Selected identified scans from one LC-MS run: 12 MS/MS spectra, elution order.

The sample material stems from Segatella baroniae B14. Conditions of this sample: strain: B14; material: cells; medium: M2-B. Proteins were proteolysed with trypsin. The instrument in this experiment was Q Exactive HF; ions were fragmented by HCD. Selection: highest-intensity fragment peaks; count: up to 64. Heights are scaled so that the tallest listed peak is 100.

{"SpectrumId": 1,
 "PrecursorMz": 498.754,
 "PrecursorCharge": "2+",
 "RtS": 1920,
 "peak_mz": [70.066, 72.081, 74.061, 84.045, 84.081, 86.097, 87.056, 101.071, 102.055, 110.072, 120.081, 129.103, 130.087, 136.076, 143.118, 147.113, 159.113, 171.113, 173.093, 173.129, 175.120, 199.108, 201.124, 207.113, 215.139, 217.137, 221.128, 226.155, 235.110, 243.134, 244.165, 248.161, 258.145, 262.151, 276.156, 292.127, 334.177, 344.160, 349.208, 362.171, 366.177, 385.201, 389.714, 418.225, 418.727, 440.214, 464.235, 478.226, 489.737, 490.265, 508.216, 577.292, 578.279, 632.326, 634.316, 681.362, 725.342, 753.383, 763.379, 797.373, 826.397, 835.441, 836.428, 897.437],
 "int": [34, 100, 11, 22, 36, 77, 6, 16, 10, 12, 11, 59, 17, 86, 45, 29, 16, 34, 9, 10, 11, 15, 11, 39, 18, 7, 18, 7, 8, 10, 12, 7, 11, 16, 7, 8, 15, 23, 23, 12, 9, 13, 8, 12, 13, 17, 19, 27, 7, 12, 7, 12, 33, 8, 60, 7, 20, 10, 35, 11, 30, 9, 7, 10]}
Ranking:
  VATFNDTTK (0.99)
Annotated peaks:
72.08	imm(V)
74.06	imm(T)
84.08	imm(K-NH3)
87.06	imm(N)
120.08	imm(F)
129.10	y1-H2O
130.09	y1-NH3
143.12	a2
147.11	y1
171.11	b2
244.17	a3
248.16	y2
349.21	y3
440.21	y8-H2O++
464.24	y4
578.28	y5
725.34	y6
826.40	y7
897.44	y8

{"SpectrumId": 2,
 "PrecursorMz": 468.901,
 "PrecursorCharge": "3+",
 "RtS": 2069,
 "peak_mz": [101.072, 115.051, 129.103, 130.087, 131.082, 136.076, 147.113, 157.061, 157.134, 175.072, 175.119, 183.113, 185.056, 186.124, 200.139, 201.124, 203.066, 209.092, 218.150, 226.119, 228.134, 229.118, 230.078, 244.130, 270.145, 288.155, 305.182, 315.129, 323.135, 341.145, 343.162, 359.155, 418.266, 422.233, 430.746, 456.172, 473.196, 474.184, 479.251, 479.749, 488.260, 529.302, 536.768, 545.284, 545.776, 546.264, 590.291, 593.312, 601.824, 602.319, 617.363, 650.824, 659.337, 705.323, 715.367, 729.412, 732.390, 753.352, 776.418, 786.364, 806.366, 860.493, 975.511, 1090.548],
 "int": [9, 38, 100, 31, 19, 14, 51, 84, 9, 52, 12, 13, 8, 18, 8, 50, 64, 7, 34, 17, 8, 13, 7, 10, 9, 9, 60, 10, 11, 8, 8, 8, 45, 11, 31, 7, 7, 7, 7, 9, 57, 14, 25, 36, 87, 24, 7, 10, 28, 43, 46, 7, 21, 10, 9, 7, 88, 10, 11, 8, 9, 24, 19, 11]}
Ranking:
  SDLNDKDAQLSAK (0.99)
Annotated peaks:
101.07	imm(Q)
129.10	y1-H2O
130.09	y1-NH3
147.11	y1
175.07	a2
185.06	b2-H2O
200.14	y2-H2O
201.12	y2-NH3
203.07	b2
218.15	y2
228.13	int LN
229.12	int DL
230.08	int ND
244.13	int DK
288.16	a3
305.18	y3
315.13	int DAQ
343.16	int DLN
359.16	int DKD
418.27	y4
422.23	y8-NH3++
430.75	y8++
473.20	int NDKD
479.25	y9-H2O++
479.75	y9-NH3++
488.26	y9++
529.30	y5-NH3
536.77	y10-NH3++
545.28	y10++
593.31	y11-NH3++
601.82	y11++
617.36	y6
650.82	y12-NH3++
659.34	y12++
715.37	y7-NH3
732.39	y7
860.49	y8
975.51	y9

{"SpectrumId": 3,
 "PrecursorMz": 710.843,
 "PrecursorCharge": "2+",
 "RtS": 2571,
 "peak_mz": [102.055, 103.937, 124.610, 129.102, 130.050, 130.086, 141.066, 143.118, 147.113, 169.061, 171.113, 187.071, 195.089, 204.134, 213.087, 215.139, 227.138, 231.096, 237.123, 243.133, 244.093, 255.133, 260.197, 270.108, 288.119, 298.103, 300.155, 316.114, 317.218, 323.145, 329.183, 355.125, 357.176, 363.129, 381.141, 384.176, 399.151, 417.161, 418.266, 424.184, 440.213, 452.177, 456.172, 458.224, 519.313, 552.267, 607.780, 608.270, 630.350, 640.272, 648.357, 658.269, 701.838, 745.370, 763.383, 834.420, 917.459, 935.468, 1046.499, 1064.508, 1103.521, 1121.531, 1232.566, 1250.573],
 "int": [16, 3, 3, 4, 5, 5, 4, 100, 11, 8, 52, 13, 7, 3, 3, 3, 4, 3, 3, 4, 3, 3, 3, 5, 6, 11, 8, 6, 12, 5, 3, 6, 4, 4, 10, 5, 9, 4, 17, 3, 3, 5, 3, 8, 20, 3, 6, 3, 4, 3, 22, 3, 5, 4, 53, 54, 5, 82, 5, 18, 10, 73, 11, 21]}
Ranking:
  GLEGETADETTGIK (0.99)
Annotated peaks:
102.06	imm(E)
129.10	y1-H2O
130.09	y1-NH3
143.12	a2
147.11	y1
169.06	int EG-H2O
171.11	b2
187.07	int EG
213.09	int ET-H2O
215.14	int LE-CO
231.10	int ET
243.13	int LE
260.20	y2
270.11	int GET-H2O
288.12	int GET
298.10	int EGE-H2O
300.16	b3
316.11	int EGE
317.22	y3
329.18	a4
357.18	b4
417.16	int EGET
418.27	y4
519.31	y5
552.27	y11-H2O++
630.35	y6-H2O
648.36	y6
701.84	p-H2O++
745.37	y7-H2O
763.38	y7
834.42	y8
917.46	y9-H2O
935.47	y9
1046.50	y10-H2O
1064.51	y10
1103.52	y11-H2O
1121.53	y11
1232.57	y12-H2O
1250.57	y12

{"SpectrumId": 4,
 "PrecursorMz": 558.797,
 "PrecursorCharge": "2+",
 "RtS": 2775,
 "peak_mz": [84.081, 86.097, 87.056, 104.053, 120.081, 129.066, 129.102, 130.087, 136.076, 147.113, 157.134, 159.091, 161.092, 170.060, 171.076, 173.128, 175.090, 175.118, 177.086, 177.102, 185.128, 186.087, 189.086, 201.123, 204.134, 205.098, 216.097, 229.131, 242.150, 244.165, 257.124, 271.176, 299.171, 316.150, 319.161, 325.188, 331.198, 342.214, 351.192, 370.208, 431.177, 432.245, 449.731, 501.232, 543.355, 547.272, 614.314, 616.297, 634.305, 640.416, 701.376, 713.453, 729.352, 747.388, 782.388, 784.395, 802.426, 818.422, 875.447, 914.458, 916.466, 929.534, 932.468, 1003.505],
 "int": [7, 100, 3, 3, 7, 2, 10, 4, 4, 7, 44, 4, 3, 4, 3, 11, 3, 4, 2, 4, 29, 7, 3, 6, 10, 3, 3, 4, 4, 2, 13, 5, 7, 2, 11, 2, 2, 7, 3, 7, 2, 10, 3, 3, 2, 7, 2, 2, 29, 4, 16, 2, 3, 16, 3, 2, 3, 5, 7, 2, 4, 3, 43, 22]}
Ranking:
  IAGGAISDIDGK (0.99)
Annotated peaks:
84.08	imm(K-NH3)
86.10	imm(L/I)
129.07	int AG
129.10	y1-H2O
130.09	y1-NH3
147.11	y1
157.13	a2
173.13	int IS-CO
185.13	b2
186.09	int AGG
201.12	int IS
204.13	y2
242.15	b3
257.12	int AGGA
271.18	a4
299.17	b4
316.15	int ISD
319.16	y3
342.21	a5
370.21	b5
431.18	int SDID
432.25	y4
547.27	y5
616.30	y6-H2O
634.31	y6
747.39	y7
818.42	y8
875.45	y9
914.46	y10-H2O
932.47	y10
1003.51	y11

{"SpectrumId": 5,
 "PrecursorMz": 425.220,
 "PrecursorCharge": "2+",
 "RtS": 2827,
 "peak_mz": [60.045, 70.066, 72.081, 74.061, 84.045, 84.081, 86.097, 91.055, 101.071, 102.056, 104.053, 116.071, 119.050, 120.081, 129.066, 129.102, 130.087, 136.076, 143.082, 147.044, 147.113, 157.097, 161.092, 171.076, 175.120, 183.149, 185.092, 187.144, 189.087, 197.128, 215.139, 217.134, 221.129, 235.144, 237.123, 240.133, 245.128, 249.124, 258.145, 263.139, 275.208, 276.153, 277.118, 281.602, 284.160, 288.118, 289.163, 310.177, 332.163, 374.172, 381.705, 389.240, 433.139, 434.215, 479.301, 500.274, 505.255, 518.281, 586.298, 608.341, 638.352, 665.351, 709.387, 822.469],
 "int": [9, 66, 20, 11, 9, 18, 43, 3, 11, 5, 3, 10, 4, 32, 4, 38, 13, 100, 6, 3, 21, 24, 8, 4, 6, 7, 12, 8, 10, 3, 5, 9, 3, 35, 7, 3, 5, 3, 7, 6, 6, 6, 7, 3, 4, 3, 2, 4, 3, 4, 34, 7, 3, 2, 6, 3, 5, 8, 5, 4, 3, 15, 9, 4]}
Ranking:
  SPFEIEK (0.99)
Annotated peaks:
60.05	a1
70.07	imm(P)
84.05	imm(E-H2O)
84.08	imm(K-NH3)
86.10	imm(L/I)
102.06	imm(E)
120.08	imm(F)
129.10	y1-H2O
130.09	y1-NH3
147.11	y1
157.10	a2
185.09	b2
217.13	int PF-CO
245.13	int PF
249.12	int FE-CO
258.15	y2-H2O
276.15	y2
277.12	int FE
332.16	b3
374.17	int PFE
381.71	y6++
389.24	y3
500.27	y4-H2O
518.28	y4
665.35	y5
Looks chimeric with: YVSTLTEGFKK [z=3] - b2 263.14, y2 275.21, y4 479.30, y5 608.34, y6 709.39, y7 822.47

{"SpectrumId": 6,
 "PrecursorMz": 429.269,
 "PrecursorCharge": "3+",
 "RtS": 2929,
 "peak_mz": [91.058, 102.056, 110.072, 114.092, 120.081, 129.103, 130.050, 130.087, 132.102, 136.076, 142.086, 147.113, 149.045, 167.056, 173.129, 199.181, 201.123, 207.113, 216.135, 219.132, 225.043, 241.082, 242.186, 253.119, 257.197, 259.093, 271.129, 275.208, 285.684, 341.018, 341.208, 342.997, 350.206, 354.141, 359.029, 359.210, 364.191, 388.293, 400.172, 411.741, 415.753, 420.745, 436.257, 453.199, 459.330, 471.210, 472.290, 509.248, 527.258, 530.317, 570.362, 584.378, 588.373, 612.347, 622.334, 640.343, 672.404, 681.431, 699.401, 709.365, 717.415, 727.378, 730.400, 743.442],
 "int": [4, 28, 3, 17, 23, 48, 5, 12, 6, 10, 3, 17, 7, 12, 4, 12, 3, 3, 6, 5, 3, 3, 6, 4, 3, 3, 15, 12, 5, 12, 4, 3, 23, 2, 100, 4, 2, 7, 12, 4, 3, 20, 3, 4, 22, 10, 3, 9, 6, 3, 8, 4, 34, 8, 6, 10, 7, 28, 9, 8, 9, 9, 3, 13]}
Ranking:
  IIYSKPPLQVK (0.85)
  IRSVIEEKIAK (0.10)
More than one peptide fits the precursor and some of the fragments.
Annotated peaks for the first candidate:
129.10	y1-H2O
130.09	y1-NH3
136.08	imm(Y)
147.11	y1
199.18	a2
530.32	y9++
584.38	y5
681.43	y6

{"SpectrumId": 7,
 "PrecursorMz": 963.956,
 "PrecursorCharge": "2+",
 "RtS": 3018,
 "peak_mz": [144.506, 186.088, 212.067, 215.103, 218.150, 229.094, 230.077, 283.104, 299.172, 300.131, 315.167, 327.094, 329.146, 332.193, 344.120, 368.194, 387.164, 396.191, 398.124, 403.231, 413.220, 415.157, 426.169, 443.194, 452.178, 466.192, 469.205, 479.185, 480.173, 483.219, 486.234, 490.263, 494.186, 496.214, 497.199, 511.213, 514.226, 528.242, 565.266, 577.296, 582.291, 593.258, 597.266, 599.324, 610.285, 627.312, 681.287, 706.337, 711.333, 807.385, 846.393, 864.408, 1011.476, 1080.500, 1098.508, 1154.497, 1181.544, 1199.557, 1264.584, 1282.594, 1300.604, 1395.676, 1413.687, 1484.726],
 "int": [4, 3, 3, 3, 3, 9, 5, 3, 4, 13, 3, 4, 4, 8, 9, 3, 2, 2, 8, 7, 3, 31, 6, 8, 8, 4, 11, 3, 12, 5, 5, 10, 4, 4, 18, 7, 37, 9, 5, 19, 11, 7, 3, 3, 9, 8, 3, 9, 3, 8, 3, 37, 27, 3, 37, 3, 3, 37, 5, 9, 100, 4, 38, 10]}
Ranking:
  VDNNAITTSFGTESSANAK (0.99)
Annotated peaks:
186.09	int NA
215.10	b2
218.15	y2
229.09	int NN
230.08	int DN
299.17	int NAI
300.13	int NNA
315.17	y3-NH3
329.15	b3
332.19	y3
344.12	int DNN
403.23	y4
415.16	int DNNA
443.19	b4
486.23	a5
490.26	y5
496.21	b5-H2O
497.20	b5-NH3
514.23	b5
577.30	y6
610.29	b6-NH3
627.31	b6
706.34	y7
711.33	b7-NH3
807.39	y8
846.39	y9-H2O
864.41	y9
1011.48	y10
1080.50	y11-H2O
1098.51	y11
1181.54	y12-H2O
1199.56	y12
1282.59	y13-H2O
1300.60	y13
1395.68	y14-H2O
1413.69	y14
1484.73	y15

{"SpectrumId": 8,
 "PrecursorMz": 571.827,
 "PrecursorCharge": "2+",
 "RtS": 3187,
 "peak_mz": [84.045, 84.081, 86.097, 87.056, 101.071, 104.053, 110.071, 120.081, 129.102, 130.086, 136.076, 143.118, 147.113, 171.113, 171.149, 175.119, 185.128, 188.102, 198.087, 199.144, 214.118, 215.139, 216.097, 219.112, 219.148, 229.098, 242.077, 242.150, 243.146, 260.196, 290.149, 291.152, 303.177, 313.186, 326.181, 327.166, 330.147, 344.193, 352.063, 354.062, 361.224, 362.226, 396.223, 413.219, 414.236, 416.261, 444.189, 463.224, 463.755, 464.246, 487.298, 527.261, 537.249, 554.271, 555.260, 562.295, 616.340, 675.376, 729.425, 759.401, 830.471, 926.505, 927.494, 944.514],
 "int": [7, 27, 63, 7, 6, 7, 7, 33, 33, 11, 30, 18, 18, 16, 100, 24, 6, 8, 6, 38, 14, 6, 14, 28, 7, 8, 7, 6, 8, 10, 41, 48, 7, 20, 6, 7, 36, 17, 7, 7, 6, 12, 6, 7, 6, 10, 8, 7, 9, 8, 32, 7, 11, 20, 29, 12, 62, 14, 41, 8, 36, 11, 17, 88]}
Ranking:
  VVNTLEALQR (0.99)
Annotated peaks:
84.05	imm(E-H2O)
86.10	imm(L/I)
87.06	imm(N)
101.07	imm(Q)
171.15	a2
175.12	y1
185.13	int AL
188.10	int NT-CO
198.09	int NT-H2O
199.14	b2
214.12	int VN
215.14	int TL
216.10	int NT
242.15	int LQ
303.18	y2
313.19	b3
396.22	b4-H2O
414.24	b4
416.26	y3
463.76	y8-H2O++
464.25	y8-NH3++
487.30	y4
616.34	y5
729.43	y6
830.47	y7
926.51	y8-H2O
927.49	y8-NH3
944.51	y8

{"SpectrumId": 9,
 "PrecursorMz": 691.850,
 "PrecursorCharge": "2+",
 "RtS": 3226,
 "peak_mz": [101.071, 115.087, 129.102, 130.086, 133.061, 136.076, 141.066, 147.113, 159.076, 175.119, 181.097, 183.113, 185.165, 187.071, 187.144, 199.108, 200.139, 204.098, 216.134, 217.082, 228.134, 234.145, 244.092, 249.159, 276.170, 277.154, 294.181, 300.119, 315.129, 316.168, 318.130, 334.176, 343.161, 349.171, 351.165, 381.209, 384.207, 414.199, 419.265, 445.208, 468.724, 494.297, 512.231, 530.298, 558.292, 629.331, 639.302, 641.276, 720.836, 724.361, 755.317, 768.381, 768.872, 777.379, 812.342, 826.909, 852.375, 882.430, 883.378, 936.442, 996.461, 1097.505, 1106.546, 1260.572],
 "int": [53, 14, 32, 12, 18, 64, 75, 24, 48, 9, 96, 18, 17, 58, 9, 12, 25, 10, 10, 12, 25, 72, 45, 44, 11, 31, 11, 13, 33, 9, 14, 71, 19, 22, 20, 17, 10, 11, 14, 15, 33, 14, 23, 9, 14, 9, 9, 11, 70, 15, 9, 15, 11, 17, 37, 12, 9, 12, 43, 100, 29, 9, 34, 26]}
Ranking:
  YLGLPDEEKYR (0.99)
Annotated peaks:
136.08	imm(Y)
175.12	y1
249.16	a2
277.15	b2
316.17	b3-H2O
334.18	b3
468.72	y7++
724.36	y5
936.44	y7
1106.55	y9

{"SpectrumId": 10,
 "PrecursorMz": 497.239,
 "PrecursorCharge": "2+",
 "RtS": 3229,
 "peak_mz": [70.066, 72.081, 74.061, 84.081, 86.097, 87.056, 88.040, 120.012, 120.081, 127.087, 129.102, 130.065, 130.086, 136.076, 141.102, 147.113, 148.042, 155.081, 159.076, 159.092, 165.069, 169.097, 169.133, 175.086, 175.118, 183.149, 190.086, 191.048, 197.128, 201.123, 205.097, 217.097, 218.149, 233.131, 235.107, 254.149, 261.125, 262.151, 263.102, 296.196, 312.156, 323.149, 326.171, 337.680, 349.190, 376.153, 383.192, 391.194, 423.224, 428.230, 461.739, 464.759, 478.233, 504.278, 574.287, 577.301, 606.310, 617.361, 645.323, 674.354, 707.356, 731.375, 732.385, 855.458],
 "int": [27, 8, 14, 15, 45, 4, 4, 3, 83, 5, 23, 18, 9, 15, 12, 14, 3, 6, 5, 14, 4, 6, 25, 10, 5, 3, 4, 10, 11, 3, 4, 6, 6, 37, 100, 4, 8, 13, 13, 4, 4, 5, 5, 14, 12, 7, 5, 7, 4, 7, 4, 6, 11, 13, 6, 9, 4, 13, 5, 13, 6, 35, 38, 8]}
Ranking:
  DFGPVEMAK (0.99)
Annotated peaks:
70.07	imm(P)
72.08	imm(V)
84.08	imm(K-NH3)
88.04	a1
120.08	imm(F)
127.09	int GP-CO
129.10	y1-H2O
130.09	y1-NH3
147.11	y1
155.08	int GP
169.13	int PV-CO
197.13	int PV
201.12	y2-NH3
205.10	int FG
218.15	y2
235.11	a2
254.15	int GPV
263.10	b2
326.17	int PVE
337.68	y6++
349.19	y3
383.19	int GPVE
478.23	y4
577.30	y5
674.35	y6
731.38	y7
Looks chimeric with: M[Oxidation]IDILESR [z=2] - y1 175.12, b2 261.13, y2 262.15, b3 376.15, y3 391.19, y4 504.28, y5 617.36, y6 732.39

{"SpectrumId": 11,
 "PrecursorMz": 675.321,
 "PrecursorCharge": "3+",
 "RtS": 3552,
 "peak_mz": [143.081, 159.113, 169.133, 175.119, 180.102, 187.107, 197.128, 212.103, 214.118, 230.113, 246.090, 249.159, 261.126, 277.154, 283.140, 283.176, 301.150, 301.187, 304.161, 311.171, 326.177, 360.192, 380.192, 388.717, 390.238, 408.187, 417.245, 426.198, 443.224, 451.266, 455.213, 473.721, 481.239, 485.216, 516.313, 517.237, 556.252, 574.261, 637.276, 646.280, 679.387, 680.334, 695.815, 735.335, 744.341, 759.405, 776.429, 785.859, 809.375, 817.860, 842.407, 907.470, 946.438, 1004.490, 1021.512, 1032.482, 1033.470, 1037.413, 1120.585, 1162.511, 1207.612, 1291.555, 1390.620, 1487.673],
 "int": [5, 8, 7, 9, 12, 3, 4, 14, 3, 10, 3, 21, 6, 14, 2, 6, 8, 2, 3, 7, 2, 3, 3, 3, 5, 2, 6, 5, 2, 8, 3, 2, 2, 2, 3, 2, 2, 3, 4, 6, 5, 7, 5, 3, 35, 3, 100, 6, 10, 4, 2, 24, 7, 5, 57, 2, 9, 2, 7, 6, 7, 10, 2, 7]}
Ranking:
  YLLM[Oxidation]PVEESHENDYIR (0.99)
Annotated peaks:
175.12	y1
249.16	a2
277.15	b2
390.24	b3
451.27	y3
455.21	int PVEE
473.72	y7++
517.24	y8++
637.28	y10-H2O++
646.28	y10++
680.33	y5
695.82	y11++
735.34	y12-H2O++
744.34	y12++
785.86	y13-CH4SO++
809.38	y6
817.86	y13++
946.44	y7
1033.47	y8
1162.51	y9
1291.56	y10
1390.62	y11
1487.67	y12
Looks chimeric with: AASVNMPYVIER [z=2] - b2 143.08, b3 230.11, y2 304.16, y3 417.25, b5 443.22, y4 516.31, b6 574.26, y6 776.43, y7 907.47, y8 1021.51, y9 1120.59, y10 1207.61

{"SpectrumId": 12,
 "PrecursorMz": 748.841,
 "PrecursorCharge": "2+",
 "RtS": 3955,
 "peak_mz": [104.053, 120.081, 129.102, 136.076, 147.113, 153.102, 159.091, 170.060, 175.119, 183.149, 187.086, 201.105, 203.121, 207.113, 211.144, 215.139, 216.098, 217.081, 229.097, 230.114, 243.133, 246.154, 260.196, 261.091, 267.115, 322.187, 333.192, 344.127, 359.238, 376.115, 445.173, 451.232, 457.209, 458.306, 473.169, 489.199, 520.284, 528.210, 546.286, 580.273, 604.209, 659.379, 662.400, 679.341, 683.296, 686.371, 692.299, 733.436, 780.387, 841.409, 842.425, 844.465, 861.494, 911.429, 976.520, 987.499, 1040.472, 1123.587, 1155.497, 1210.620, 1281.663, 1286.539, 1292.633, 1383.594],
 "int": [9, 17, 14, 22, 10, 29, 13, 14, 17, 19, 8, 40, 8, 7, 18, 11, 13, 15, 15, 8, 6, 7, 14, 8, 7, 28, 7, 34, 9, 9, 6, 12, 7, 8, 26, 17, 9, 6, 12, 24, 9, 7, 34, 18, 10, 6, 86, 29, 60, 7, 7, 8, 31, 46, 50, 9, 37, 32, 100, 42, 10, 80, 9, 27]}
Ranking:
  IPMDEMTVEEFR (0.99)
Annotated peaks:
104.05	imm(M)
120.08	imm(F)
175.12	y1
183.15	a2
211.14	b2
261.09	int EM
322.19	y2
344.13	int PMD
376.12	int MDE
451.23	y3
457.21	b4
473.17	int PMDE
580.27	y4
604.21	int PMDEM
679.34	y5
683.30	y11-H2O++
692.30	y11++
780.39	y6
911.43	y7
1040.47	y8
1155.50	y9
1286.54	y10
1383.59	y11